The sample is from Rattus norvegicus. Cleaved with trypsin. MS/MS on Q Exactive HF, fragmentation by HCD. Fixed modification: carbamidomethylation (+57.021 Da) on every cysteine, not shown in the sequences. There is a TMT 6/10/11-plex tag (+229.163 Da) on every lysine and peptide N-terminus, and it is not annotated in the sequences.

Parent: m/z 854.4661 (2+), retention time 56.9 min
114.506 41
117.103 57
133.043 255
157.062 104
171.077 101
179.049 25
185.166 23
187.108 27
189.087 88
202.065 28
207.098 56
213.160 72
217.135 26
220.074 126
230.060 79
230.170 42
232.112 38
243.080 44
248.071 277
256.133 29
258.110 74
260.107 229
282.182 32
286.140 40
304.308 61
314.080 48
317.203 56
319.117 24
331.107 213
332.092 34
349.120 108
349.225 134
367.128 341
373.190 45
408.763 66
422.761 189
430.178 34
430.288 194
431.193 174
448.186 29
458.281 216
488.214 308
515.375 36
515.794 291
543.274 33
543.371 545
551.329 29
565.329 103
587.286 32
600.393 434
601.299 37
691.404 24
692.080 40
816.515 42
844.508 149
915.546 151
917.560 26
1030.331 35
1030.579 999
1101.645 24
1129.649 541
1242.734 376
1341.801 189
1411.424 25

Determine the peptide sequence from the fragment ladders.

The precursor ion at m/z 854.4661 carries charge 2+, so its neutral mass is 1706.918 Da.

b series, read from the N-terminus, beginning at a proton (1.007):
b1 317.203: +316.196 = S with the terminal +229.16
b2 430.288: +113.085 = L/I
b3 543.371: +113.083 = L/I
b4 600.393: +57.022 = G
b6 844.508: +244.115 = a gap consistent with F + P, or L/I + M
b7 915.546: +71.038 = A
b8 1030.579: +115.033 = D
b9 1129.649: +99.070 = V
b10 1242.734: +113.085 = L/I
b11 1341.801: +99.067 = V
Step from the final b ion to the whole peptide (MH+ - H2O): 348.11 = an unread stretch

The steps fix SLLG[244.115 Da]ADVLV[348.11 Da], where a mass stands for residues that they leave open. L stands for leucine or isoleucine, which have the same mass.

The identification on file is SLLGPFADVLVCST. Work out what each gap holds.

244.115: PF, 244.121 by calculation
348.11: C(+57.02)ST, 348.110 by calculation
The whole peptide comes to 1706.912 Da, against 1706.918 measured.

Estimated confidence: 99%
What each peak is: y2 at 207.10, y3 at 367.13, b1 at 317.20, b2 at 430.29, b3 at 543.37, b4 at 600.39, b6 at 844.51, b7 at 915.55, b8 at 1030.58, b9 at 1129.65, b10 at 1242.73, b11 at 1341.80, y2-H2O at 189.09, y3-H2O at 349.12, y4-H2O at 448.19, a3 at 515.38, a6 at 816.52, VL-CO internal at 185.17, VL internal at 213.16, CS-CO internal at 220.07, CS-H2O internal at 230.06, VC-CO internal at 232.11, CS internal at 248.07, VC internal at 260.11, ADV internal at 286.14, LVC internal at 373.19, PFAD internal at 431.19, immonium C(cam) at 133.04, cleaved tag at 230.17